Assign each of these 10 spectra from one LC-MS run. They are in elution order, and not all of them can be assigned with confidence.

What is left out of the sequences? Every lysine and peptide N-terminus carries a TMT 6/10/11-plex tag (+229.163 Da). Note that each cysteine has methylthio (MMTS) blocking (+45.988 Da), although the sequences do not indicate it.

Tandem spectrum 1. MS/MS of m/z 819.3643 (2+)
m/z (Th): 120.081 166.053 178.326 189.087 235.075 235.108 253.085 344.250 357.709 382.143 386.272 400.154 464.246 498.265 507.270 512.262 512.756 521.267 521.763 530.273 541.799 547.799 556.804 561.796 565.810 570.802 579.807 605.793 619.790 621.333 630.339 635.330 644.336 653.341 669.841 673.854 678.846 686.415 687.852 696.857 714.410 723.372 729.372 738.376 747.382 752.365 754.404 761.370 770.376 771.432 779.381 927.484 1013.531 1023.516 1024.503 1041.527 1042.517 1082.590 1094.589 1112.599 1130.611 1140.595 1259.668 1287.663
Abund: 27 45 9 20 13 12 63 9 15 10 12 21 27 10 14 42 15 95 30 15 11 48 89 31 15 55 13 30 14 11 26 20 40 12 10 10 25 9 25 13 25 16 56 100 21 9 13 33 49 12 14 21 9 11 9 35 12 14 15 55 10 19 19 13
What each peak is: 521.267 = b9-H3PO4++, 253.085 = y2, 570.802 = b10-H3PO4++, 770.376 = precursor-H3PO4++, 166.053 = y1, 644.336 = b11-H3PO4++, 1041.527 = b9-H3PO4, 120.081 = F immonium, 464.246 = b8-H3PO4++, 687.852 = b12-H3PO4++, 714.410 = b5, 927.484 = b8-H3PO4, 400.154 = y3, 189.087 = y2-CH4SO, 1140.595 = b10-H3PO4, 619.790 = b10++, 754.404 = b6-NH3, 1287.663 = b11-H3PO4, 235.075 = y2-H2O, 386.272 = b1, 771.432 = b6, 382.143 = y3-H2O, 686.415 = a5
Matches:
* RAGAEGSS[Phospho]NVFSM[Oxidation] (70%)
* RAGAEGS[Phospho]SNVFSM[Oxidation] (30%)
Positional isomers that this scan does not fully resolve.

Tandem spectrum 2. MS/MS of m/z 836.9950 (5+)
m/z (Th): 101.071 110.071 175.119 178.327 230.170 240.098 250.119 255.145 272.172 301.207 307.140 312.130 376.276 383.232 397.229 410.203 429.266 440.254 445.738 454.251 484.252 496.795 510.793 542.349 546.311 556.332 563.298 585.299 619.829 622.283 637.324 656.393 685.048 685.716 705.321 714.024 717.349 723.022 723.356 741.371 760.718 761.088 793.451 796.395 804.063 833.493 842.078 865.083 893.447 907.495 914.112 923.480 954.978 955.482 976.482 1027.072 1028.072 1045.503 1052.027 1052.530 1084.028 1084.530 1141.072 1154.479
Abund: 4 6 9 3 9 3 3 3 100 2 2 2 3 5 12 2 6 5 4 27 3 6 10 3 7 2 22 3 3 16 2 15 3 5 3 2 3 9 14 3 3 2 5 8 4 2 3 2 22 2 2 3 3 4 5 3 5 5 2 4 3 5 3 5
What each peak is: 272.172 = y2, 454.251 = b6++, 893.447 = y8, 622.283 = PPNTPD internal, 656.393 = b4, 397.229 = b5++, 510.793 = b7++, 230.170 = tag ion, 175.119 = y1, 796.395 = y7, 546.311 = b8++, 429.266 = b2, 110.071 = H immonium, 793.451 = b5, 976.482 = y9-H2O, 955.482 = b15++ isotope, 445.738 = b6-NH3++, 101.071 = Q immonium, 255.145 = y2-NH3, 484.252 = y4, 542.349 = b3, 954.978 = b15++, 741.371 = b11++, 619.829 = b9++, 585.299 = y5, 907.495 = b6, 301.207 = b1, 410.203 = TPPN internal
Matches:
* AQINHNIAM[Oxidation]QN[Deamidated]GRVDGS[Phospho]NLEGGSQQGPSTPPNTPDPR (40%)
* AQINHNIAM[Oxidation]QNGRVDGSNLEGGSQQGPST[Phospho]PPNTPDPR via the M+1 peak (40%)

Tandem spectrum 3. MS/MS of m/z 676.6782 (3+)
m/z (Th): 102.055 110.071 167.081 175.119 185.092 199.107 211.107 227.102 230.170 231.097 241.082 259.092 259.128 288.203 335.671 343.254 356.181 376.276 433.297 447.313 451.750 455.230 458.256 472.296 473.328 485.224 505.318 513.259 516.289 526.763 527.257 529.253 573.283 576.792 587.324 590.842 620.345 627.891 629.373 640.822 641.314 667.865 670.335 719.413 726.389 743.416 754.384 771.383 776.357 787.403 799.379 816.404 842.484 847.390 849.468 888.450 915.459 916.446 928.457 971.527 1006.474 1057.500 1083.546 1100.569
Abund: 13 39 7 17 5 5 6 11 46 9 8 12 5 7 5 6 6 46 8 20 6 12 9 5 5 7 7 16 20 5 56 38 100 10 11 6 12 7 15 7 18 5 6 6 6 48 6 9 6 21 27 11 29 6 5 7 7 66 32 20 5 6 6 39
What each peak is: nothing assigned
Matches: none found

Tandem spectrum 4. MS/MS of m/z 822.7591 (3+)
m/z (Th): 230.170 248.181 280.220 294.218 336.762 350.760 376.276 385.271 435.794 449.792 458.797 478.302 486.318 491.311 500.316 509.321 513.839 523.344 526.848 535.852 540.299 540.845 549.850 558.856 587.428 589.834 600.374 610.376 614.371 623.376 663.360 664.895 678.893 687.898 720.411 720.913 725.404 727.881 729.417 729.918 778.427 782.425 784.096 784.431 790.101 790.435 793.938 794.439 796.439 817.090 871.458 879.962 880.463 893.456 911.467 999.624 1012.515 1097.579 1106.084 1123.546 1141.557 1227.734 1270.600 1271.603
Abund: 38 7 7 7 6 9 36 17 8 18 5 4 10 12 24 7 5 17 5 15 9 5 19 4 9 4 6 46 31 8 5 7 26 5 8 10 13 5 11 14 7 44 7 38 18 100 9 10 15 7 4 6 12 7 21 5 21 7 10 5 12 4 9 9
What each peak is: 610.376 = y3, 230.170 = tag ion, 376.276 = y1, 614.371 = b7-H3PO4++, 678.893 = b8-H3PO4++, 500.316 = b5-H3PO4++, 549.850 = b6-H3PO4++, 449.792 = b4-H3PO4++, 523.344 = y2, 385.271 = b3-H3PO4++, 729.918 = b9-H3PO4++ isotope, 729.417 = b9-H3PO4++, 794.439 = b10-H3PO4++ isotope, 540.299 = b5-H2O++, 793.938 = b10-H3PO4++, 587.428 = b1, 350.760 = b2++, 294.218 = b1++, 893.456 = y6-NH3, 1123.546 = y8-NH3, 663.360 = b7++, 999.624 = b5-H3PO4, 727.881 = b8++, 589.834 = b6-H2O++, 1227.734 = b7-H3PO4
Matches:
* KLS[Phospho]ETVEETEGNSFK via the M+1 peak (80%)
* KLSET[Phospho]VEETEGNSFK via the M+1 peak (5%)
Positional isomers that this scan does not fully resolve.

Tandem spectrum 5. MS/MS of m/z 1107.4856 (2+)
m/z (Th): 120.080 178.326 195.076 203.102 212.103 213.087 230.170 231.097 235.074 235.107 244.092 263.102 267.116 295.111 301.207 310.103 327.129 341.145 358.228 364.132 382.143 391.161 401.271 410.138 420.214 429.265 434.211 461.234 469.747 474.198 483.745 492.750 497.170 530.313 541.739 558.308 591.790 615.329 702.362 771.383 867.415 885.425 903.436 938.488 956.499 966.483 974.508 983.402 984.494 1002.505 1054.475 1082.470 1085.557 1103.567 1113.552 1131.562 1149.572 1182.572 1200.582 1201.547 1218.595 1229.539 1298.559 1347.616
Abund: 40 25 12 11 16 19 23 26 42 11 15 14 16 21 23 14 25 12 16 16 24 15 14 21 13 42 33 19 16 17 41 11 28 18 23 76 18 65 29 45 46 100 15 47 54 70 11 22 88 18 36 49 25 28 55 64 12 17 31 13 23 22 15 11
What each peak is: 885.425 = b8-H3PO4, 984.494 = b9-H3PO4, 558.308 = b4, 615.329 = b5, 1131.562 = b10-H3PO4, 1082.470 = b9, 771.383 = b7-H3PO4, 429.265 = b3, 120.080 = F immonium, 1054.475 = a9, 702.362 = b6, 497.170 = SM[Oxidation]FD internal, 382.143 = FSM[Oxidation] internal, 301.207 = b1, 230.170 = tag ion, 1218.595 = b11-H3PO4, 1229.539 = b10, 983.402 = b8, 410.138 = M[Oxidation]FD internal, 530.313 = a4, 364.132 = FSM[Oxidation]-H2O internal, 358.228 = b2, 391.161 = FDQ internal, 1298.559 = b11-H2O, 401.271 = a3, 1201.547 = a10
Matches:
* AGAEGSS[Phospho]NVFSM[Oxidation]FDQTQI (95%)
Calculated mass: 2212.9551 Da | Matched intensity: 50% | Bonds covered: 9 of 17

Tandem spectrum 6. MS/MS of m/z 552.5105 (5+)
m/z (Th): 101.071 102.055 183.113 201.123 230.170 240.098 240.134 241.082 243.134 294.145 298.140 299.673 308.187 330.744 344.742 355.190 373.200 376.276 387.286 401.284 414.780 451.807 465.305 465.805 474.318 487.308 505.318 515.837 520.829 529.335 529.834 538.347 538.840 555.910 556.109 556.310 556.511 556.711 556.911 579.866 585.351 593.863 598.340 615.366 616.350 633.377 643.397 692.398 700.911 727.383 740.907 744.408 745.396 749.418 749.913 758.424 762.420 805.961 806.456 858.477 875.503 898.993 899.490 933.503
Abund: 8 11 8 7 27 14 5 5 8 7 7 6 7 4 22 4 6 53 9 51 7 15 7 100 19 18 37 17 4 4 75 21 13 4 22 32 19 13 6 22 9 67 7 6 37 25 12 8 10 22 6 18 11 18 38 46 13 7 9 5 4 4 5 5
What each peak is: 465.805 = b4++, 529.834 = b5++, 593.863 = b6++, 376.276 = y1, 401.284 = b3++, 616.350 = y3-NH3, 505.318 = y2, 230.170 = tag ion, 633.377 = y3, 344.742 = b2++, 749.418 = b9++, 487.308 = y2-H2O, 744.408 = y4-H2O, 762.420 = y4, 643.397 = b7++, 102.055 = E immonium, 745.396 = y4-NH3, 700.911 = b8++, 806.456 = b10++ isotope, 585.351 = b6-NH3++, 183.113 = SL-H2O internal, 101.071 = Q immonium, 243.134 = LE internal, 692.398 = b8-NH3++, 805.961 = b10++, 308.187 = y3-H2O++, 201.123 = SL internal, 373.200 = y4-NH3++, 615.366 = y3-H2O, 740.907 = b9-NH3++, 899.490 = b12++ isotope, 933.503 = b13-H2O++, 858.477 = y5-NH3, 875.503 = y5, 898.993 = b12++, 520.829 = b5-H2O++
Matches:
* TKLEQQVDD[Dehydrated]LEGSLEQEK (65%)
* TKLEQQVD[Dehydrated]DLEGSLEQEK (10%)
* TKLEQQVDDLEGS[Dehydrated]LEQEK (10%)
* TKLEQQVDDLE[Dehydrated]GSLEQEK (10%)
Positional isomers that this scan does not fully resolve.

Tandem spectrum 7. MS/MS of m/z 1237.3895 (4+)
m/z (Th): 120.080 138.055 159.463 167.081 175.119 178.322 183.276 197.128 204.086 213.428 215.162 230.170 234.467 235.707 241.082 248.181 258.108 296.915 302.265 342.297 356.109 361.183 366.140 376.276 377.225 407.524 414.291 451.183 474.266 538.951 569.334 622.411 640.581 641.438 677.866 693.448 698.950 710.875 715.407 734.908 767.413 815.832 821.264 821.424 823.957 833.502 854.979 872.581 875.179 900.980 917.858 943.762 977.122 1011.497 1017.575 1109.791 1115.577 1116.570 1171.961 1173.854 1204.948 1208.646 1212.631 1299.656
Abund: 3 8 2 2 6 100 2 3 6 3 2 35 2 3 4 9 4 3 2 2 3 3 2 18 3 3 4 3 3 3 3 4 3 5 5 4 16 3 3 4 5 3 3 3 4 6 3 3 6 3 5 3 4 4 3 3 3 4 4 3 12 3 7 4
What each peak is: 230.170 = tag ion, 698.950 = b9++, 1212.631 = y11, 175.119 = y1, 875.179 = b19+++, 833.502 = b12++, 641.438 = b8++, 917.858 = b20+++, 1299.656 = y12, 414.291 = b2, 361.183 = y3, 474.266 = y4, 1115.577 = y10, 715.407 = y6, 569.334 = y5-H2O
Matches:
* IALALNKVDGPDVALKDSDQVAQS[Phospho]DGEESPAAEEQLLGER via the M+1 peak (40%)
* IALALNKVDGPDVALKDS[Phospho]DQVAQSDGEESPAAEEQLLGER via the M+1 peak (35%)
* IALALNKVDGPDVALKDSDQVAQSDGEES[Phospho]PAAEEQLLGER via the M+1 peak (10%)
Positional isomers that this scan does not fully resolve.

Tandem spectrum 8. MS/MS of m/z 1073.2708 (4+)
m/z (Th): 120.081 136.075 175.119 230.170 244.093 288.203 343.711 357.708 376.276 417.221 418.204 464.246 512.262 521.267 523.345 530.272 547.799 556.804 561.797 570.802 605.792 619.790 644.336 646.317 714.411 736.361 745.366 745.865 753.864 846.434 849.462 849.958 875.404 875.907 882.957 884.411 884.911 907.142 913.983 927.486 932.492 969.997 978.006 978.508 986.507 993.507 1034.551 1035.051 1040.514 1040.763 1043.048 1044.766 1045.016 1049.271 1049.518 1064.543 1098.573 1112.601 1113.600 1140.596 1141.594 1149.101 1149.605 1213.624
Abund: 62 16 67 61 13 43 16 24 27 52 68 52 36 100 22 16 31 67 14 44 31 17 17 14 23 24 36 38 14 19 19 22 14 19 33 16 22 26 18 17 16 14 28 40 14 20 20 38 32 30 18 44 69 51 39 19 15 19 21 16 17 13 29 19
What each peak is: 521.267 = b9-H2O++, 418.204 = y3, 175.119 = y1, 120.081 = F immonium, 230.170 = tag ion, 464.246 = b8-H2O++, 570.802 = b10-H2O++, 978.508 = y14++ isotope, 1035.051 = y15++ isotope, 1149.605 = y17++ isotope, 978.006 = y14++, 357.708 = b5++, 714.411 = b5, 849.958 = y12++ isotope, 884.911 = b15-H3PO4++ isotope, 1034.551 = y15++, 993.507 = y8, 846.434 = y7, 1064.543 = y9, 875.907 = b14++, 849.462 = y12++, 913.983 = y13++, 644.336 = b11-H2O++, 927.486 = b8-H2O, 1141.594 = b10-NH3, 530.272 = b9++, 1140.596 = b10-H2O, 884.411 = b15-H3PO4++, 1098.573 = y16++, 646.317 = y5, 1149.101 = y17++
Matches:
* RAGAEGSSNVFS[Phospho]MFDQTQIQEFKEAFTVIDQN[Deamidated]R (60%)
* RAGAEGSS[Phospho]NVFSMFDQTQIQEFKEAFTVIDQNR via the M+1 peak (10%)
* RAGAEGSSNVFS[Phospho]MFDQTQIQEFKEAFTVIDQ[Deamidated]NR (10%)
* RAGAEGS[Phospho]SNVFSMFDQTQIQEFKEAFTVIDQNR via the M+1 peak (5%)

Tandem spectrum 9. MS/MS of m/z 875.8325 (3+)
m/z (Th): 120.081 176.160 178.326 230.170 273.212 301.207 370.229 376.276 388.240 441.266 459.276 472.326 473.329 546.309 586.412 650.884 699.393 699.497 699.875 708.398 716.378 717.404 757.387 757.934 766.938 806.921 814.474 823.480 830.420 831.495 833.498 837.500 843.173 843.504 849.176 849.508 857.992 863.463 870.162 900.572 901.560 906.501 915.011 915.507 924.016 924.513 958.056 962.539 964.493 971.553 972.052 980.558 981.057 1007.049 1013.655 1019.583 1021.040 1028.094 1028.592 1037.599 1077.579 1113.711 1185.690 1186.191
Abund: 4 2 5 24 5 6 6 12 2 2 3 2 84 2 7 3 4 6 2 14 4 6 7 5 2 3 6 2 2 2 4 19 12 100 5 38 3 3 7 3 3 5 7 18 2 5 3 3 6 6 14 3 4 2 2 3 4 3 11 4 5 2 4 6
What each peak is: 473.329 = y2, 230.170 = tag ion, 708.398 = b10-H3PO4++, 843.173 = precursor-H3PO4+++, 376.276 = y1, 586.412 = y3, 870.162 = precursor-NH3+++, 915.011 = b14-H3PO4++, 757.387 = b10++, 301.207 = b1, 814.474 = b12-H3PO4++, 370.229 = b2-H2O, 971.553 = b15-H3PO4++, 699.497 = y4, 757.934 = b11-H3PO4++, 273.212 = a1, 716.378 = b6-H3PO4, 1028.094 = b16-H3PO4++, 900.572 = y6, 857.992 = b13-H3PO4++, 806.921 = b11++, 459.276 = b3, 650.884 = b9-H3PO4++, 863.463 = b12++, 388.240 = b2, 830.420 = b7-H3PO4, 1013.655 = y7, 546.309 = b4, 699.875 = b9++, 441.266 = b3-H2O
Matches:
* ASASS[Phospho]TNLKDVLSNLIPK (65%)
* ASASST[Phospho]NLKDVLSNLIPK (30%)
Positional isomers that this scan does not fully resolve.

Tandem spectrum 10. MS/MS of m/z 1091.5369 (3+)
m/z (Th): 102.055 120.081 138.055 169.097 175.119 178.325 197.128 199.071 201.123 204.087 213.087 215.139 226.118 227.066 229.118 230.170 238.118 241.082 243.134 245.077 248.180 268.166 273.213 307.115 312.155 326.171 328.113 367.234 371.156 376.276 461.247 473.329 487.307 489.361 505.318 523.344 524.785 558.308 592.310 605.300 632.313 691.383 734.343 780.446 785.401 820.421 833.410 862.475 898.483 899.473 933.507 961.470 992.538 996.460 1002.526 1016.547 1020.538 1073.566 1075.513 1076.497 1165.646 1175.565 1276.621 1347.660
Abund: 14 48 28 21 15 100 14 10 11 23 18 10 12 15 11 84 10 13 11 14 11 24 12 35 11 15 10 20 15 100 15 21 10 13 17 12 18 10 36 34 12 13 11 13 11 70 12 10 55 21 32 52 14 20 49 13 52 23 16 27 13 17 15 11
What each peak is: 230.170 = tag ion, 898.483 = b7-H3PO4, 961.470 = y11, 120.081 = F immonium, 605.300 = y7, 1076.497 = y12, 268.166 = PAV internal, 996.460 = b7, 367.234 = PAVV internal, 1175.565 = y13, 1075.513 = b8-H2O, 175.119 = y1, 1276.621 = y14, 461.247 = y5, 102.055 = E immonium, 1165.646 = b10-H3PO4, 833.410 = y9, 734.343 = y8, 785.401 = b6-H3PO4, 1347.660 = y15
Matches:
* S[Phospho]PSQSSLPAVVVETFSATVN[Deamidated]GAVEGSAGTGR (90%)
Calculated mass: 3271.5812 Da | Matched intensity: 34% | Bonds covered: 11 of 30

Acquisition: Sample: Mus musculus. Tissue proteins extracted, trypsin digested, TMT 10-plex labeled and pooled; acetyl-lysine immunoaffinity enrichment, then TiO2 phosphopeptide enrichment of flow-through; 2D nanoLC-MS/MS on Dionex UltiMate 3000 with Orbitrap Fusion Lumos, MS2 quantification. Recorded for this sample: strain: C57BL/6J; material: quadriceps muscle; extract: TiO2 phosphopeptide enrichment (acetyl-lysine flow-through); sex: male; mixed groups: young, aged, aged + Corylin, pooled reference. Protease for the digest: trypsin. The spectra were recorded on Orbitrap Fusion Lumos.